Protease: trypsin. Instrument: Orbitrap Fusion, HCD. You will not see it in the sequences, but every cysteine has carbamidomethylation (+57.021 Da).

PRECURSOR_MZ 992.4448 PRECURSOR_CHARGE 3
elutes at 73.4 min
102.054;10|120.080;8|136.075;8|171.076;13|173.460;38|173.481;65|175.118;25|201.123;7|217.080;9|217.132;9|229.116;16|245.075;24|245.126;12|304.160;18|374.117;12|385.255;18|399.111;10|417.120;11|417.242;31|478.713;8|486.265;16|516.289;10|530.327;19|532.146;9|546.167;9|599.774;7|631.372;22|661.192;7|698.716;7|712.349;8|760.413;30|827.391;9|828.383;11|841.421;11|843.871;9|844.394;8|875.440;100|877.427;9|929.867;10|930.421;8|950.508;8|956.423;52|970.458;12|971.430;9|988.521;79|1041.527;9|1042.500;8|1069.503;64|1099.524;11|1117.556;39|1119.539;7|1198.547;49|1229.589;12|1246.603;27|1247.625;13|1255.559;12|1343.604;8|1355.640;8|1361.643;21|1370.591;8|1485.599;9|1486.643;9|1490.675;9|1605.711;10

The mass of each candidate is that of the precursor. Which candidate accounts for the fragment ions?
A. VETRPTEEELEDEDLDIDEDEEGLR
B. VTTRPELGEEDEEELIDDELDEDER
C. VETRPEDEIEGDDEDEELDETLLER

Selected: C, VETRPEDEIEGDDEDEELDETLLER. Tally of matched b and y ions: 3 for A, 4 for B and 25 for C.

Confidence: very strong, 99%
Fragment assignments: y7 = 875.440, y8 = 988.521, b9 = 1069.503, b8 = 956.423, b10 = 1198.547, y9 = 1117.556, y3 = 417.242, y6 = 760.413, y10 = 1246.603, y1 = 175.118, int. ED = 245.075, y5 = 631.372, y11 = 1361.643, y4 = 530.327, y2 = 304.160, b4 = 486.265, b2 = 229.116, b11 = 1255.559, y10-NH3 = 1229.589, int. EDE = 374.117, int. EGDD = 417.120, y13 = 1605.711, immonium E = 102.054, b16(2+) = 929.867, b13 = 1485.599, b7 = 827.391, int. ED-CO = 217.080, y12 = 1490.675, b12 = 1370.591, b6 = 712.349, y11-H2O = 1343.604, b8(2+) = 478.713, b10(2+) = 599.774, a2 = 201.123